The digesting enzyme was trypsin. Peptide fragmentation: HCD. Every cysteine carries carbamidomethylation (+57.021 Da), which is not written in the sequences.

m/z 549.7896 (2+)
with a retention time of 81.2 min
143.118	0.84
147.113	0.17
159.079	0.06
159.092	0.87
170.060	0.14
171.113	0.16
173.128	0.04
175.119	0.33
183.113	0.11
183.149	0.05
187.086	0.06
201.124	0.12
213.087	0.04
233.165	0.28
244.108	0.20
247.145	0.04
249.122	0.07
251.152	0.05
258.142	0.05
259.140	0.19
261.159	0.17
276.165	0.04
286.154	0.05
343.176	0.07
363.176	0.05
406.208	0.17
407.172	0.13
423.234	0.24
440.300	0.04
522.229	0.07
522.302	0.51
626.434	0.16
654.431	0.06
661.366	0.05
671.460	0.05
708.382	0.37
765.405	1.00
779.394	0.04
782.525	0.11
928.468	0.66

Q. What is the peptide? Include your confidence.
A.
#1 GIYGWVFTR: 99%

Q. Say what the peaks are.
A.
mz,ion
175.119,y1
276.165,y2
423.234,y3
522.302,y4
708.382,y5
765.405,y6
928.468,y7
171.113,b2
259.140,y2-NH3
406.208,y3-NH3
143.118,a2
244.108,internal GW
247.145,internal VF
249.122,internal FT
286.154,internal WV
343.176,internal GWV
407.172,internal YGW
159.092,imm W

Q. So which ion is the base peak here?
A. Ion: y6. m/z: 765.405. Corresponds to the last 6 residues (GWVFTR), charge 1+.

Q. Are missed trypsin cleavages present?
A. None were missed.

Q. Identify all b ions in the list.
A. b2.